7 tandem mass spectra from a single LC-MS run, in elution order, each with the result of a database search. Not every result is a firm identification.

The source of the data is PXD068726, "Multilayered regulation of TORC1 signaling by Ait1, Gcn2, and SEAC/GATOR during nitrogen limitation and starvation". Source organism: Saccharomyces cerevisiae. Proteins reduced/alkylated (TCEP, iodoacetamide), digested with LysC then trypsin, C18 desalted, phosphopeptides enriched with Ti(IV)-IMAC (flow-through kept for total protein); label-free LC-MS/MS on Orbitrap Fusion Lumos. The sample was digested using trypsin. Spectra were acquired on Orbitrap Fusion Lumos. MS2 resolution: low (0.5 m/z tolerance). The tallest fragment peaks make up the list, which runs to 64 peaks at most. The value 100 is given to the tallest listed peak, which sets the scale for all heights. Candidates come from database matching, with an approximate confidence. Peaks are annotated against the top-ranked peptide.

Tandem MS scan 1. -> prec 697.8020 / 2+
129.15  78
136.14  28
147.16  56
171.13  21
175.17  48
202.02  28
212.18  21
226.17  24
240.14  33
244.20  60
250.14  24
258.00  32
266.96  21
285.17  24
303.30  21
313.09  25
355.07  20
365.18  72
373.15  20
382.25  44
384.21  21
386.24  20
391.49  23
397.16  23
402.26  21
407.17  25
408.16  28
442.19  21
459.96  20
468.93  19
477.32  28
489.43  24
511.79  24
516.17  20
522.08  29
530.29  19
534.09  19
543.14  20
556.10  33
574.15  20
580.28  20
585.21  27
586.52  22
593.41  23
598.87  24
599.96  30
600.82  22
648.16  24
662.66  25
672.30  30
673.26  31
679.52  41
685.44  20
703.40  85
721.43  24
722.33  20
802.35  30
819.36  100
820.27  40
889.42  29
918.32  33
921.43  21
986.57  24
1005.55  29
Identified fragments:
| m/z | ion |
|---|---|
| 244.20 | y2 +PK |
| 585.21 | y5 +SSS[+79.9663] |
| 672.30 | y6 +S |
| 819.36 | y7 +F |
| 918.32 | y8 +V |
| 459.96 | y8++ |
| 1005.55 | y9 +S |
| 175.17 | b2 +SS |
| 477.32 | b5 +TNS |
| 129.15 | y1-H2O |
| 226.17 | y2-H2O |
| 721.43 | y7-H3PO4 |
| 373.15 | b4-NH3 |
| 147.16 | y1 or a2 |
| 820.27 | y7 isotope |
Proposed peptide: SSTNSVFSSSS[+79.9663]PK
Confidence: 0.85
Next best: SSTNSVFSSS[+79.9663]SPK [0.05]
Monoisotopic mass: 1393.5763 Da

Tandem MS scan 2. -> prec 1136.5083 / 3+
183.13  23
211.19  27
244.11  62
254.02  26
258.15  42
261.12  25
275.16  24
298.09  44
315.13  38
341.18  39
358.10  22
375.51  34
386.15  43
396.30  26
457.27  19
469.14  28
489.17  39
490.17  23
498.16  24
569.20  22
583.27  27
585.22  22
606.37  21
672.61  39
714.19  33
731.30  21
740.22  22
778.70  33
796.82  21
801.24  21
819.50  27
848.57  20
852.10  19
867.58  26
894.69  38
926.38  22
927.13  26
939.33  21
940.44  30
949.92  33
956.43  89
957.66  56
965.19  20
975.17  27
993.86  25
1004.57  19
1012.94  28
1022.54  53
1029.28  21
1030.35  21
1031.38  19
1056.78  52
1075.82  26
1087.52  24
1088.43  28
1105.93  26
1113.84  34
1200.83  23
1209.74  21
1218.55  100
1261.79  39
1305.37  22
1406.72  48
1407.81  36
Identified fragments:
| m/z | ion |
|---|---|
| 261.12 | y2 +NK |
| 375.51 | y3 +N |
| 731.30 | y6 +QDL |
| 956.43 | y8 +PQ |
| 1406.72 | y12 |
| 1105.93 | y19++ |
| 1218.55 | y21++ +LL |
| 258.15 | b3 +AAD |
| 386.15 | b4 +Q |
| 457.27 | b5 +A |
| 1209.74 | y21-H2O++ |
| 1261.79 | y23-H3PO4++ |
| 1305.37 | y24-H3PO4++ |
| 1056.78 | y19-H3PO4++ or y29-H3PO4+++ |
| 1407.81 | y12 isotope |
Proposed peptide: AADQADESSPLLS[+79.9663]PSNSNHPSEHPQQDLNNK
Confidence: 0.45
Next best: AADQADESSPLLSPSNS[+79.9663]NHPSEHPQQDLNNK [0.20]; AADQADESSPLLSPS[+79.9663]NSNHPSEHPQQDLNNK [0.20]; another sequence or form [0.15]

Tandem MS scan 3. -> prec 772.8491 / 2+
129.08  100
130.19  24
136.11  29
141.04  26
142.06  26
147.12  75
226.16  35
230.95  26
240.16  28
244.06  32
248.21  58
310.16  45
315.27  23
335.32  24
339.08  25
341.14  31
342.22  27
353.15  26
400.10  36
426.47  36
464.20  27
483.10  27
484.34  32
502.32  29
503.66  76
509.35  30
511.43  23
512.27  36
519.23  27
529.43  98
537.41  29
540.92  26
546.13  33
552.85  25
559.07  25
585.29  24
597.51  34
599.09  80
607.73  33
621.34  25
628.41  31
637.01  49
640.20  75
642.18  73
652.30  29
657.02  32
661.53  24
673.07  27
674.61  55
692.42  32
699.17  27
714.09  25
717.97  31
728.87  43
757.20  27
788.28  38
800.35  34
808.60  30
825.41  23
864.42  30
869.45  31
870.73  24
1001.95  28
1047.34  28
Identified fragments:
| m/z | ion |
|---|---|
| 248.21 | y2 +TK |
| 529.43 | y5 +PAL |
| 642.18 | y6 +L |
| 800.35 | y8 +AS |
| 484.34 | y9++ +S[+79.9663] |
| 552.85 | y10++ +H |
| 129.08 | y1-H2O |
| 511.43 | y5-H2O |
| 869.45 | y9-H3PO4 |
| 637.01 | y12-H3PO4++ |
| 244.06 | b3-H3PO4 |
| 147.12 | y1 or a2 |
Proposed peptide: SSS[+79.9663]VHS[+79.9663]ASLPALTK
Confidence: 0.60
Next best: S[+79.9663]SSVHS[+79.9663]ASLPALTK [0.20]; SS[+79.9663]SVHS[+79.9663]ASLPALTK [0.15]

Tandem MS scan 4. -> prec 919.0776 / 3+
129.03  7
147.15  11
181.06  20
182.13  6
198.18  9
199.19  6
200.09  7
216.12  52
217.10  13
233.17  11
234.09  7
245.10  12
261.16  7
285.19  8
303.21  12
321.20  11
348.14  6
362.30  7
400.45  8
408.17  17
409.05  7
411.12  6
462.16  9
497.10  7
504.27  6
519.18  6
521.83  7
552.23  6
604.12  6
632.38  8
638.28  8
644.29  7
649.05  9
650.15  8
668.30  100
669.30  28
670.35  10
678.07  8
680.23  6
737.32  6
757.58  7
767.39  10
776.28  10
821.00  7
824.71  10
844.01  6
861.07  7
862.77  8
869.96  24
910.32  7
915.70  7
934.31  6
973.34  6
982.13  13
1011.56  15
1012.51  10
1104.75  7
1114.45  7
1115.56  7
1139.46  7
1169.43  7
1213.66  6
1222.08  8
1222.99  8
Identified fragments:
| m/z | ion |
|---|---|
| 147.15 | y1 +K |
| 321.20 | y3 +SS |
| 408.17 | y4 +S |
| 668.30 | y6 +PY |
| 767.39 | y7 +V |
| 1011.56 | y9 +PF |
| 216.12 | b2 +SQ |
| 824.71 | y15-H3PO4++ |
| 982.13 | y18-H3PO4++ |
| 198.18 | b2-H2O |
| 285.19 | b3-H2O |
| 504.27 | a5 |
| 303.21 | b3 or y3-H2O |
| 669.30 | y6 isotope |
| 1012.51 | y9 isotope |
Proposed peptide: SQSQTYDSISHTQNS[+79.9663]PFVPYSSSK
Confidence: 0.85
Next best: SQSQTYDSIS[+79.9663]HTQNSPFVPYSSSK [0.05]; SQSQTYDSISHT[+79.9663]QNSPFVPYSSSK [0.05]
Monoisotopic mass: 2754.1810 Da

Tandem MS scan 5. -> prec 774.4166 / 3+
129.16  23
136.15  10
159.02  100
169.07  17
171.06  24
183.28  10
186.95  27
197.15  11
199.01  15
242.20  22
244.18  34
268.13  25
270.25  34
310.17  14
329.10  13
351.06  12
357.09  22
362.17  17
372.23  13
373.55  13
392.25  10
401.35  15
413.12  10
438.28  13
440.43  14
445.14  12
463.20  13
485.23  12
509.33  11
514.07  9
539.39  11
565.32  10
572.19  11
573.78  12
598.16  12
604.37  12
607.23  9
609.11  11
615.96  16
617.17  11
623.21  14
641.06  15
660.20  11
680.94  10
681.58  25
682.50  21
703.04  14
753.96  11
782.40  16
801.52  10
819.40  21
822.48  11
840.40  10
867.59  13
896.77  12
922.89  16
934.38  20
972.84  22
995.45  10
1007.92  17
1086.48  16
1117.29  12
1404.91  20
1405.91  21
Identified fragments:
| m/z | ion |
|---|---|
| 244.18 | y2 +PK |
| 372.23 | y3 +K |
| 485.23 | y4 +L |
| 681.58 | y6 +PV |
| 782.40 | y7 +T |
| 896.77 | y8 +N |
| 1404.91 | y13 |
| 703.04 | y13++ |
| 934.38 | y17++ |
| 623.21 | y17+++ |
| 129.16 | y1-H2O |
| 169.07 | b2-H2O |
| 270.25 | b3-H2O |
| 357.09 | b4-H3PO4 |
| 819.40 | b8-H3PO4 |
| 1086.48 | b11-H3PO4 |
| 159.02 | a2 |
| 186.95 | b2 or y3++ |
| 136.15 | imm. Y |
| 1405.91 | y13 isotope |
Proposed peptide: SVTS[+79.9663]PTYTPVALQNTPVLKPK
Confidence: 0.55
Next best: S[+79.9663]VTSPTYTPVALQNTPVLKPK [0.20]; SVT[+79.9663]SPTYTPVALQNTPVLKPK [0.15]; SVTSPTYT[+79.9663]PVALQNTPVLKPK [0.05]

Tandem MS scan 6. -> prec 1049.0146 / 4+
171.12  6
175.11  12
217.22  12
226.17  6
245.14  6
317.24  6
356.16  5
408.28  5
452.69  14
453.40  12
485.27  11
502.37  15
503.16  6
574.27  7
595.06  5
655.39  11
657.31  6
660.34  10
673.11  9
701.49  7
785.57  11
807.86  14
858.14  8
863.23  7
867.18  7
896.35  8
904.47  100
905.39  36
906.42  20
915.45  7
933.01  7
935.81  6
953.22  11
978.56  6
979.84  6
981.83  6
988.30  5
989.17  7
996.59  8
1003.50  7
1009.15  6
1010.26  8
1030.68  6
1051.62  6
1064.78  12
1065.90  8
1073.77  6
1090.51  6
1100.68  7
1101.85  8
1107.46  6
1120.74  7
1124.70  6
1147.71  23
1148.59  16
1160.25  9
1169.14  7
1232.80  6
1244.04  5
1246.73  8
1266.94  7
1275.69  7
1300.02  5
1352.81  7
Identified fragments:
| m/z | ion |
|---|---|
| 175.11 | y1 +R |
| 502.37 | y4 +PTE |
| 660.34 | y6 +SA |
| 904.47 | y8 +PF |
| 452.69 | y8++ |
| 1003.50 | y9 +V |
| 1090.51 | y10 +S |
| 1147.71 | y11 +G |
| 574.27 | y11++ |
| 1246.73 | y12 +V |
| 171.12 | b2 +AV |
| 655.39 | b6 |
| 896.35 | b9 +PGS |
| 1107.46 | b20++ |
| 485.27 | y4-NH3 |
| 785.57 | b15-H3PO4++ |
| 905.39 | y8 isotope |
| 1148.59 | y11 isotope |
Proposed peptide: AVITNRPGSVS[+79.9663]PIKS[+79.9663]PTSNFTTNTTQSVGSVPFSAPTER
Confidence: 0.55
Next best: AVITNRPGSVS[+79.9663]PIKSPTS[+79.9663]NFTTNTTQSVGSVPFSAPTER [0.05]; another sequence or form [0.40]

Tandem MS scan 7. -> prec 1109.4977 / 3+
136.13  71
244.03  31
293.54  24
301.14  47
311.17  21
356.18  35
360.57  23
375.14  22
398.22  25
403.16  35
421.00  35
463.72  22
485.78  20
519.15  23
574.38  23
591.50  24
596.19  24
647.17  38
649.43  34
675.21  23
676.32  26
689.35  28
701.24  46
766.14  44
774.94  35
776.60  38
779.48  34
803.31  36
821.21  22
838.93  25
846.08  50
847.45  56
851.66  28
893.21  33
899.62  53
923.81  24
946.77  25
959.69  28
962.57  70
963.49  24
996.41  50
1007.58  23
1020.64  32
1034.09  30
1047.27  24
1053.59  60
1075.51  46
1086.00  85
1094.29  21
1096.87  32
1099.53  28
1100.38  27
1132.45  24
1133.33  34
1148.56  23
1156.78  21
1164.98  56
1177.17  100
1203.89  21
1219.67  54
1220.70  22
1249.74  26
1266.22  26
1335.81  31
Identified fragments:
| m/z | ion |
|---|---|
| 375.14 | y3 +VTR |
| 574.38 | y5 +AQ |
| 776.60 | y7 +TT |
| 847.45 | y8 +A |
| 962.57 | y9 +D |
| 1075.51 | y10 +I |
| 1219.67 | y12 +SG |
| 846.08 | y16++ |
| 591.50 | b9++ |
| 485.78 | b8-H3PO4++ |
| 136.13 | imm. Y |
| 963.49 | y9 isotope |
| 1220.70 | y12 isotope |
Proposed peptide: IYTEAS[+79.9663]RS[+79.9663]LYEYQLDDSGIDATTAQVTR
Confidence: 0.20
Next best: IYT[+79.9663]EASRS[+79.9663]LYEYQLDDSGIDATTAQVTR [0.20]; IYTEASRS[+79.9663]LY[+79.9663]EYQLDDSGIDATTAQVTR [0.05]; IYTEAS[+79.9663]RSLY[+79.9663]EYQLDDSGIDATTAQVTR [0.05]; another sequence or form [0.50]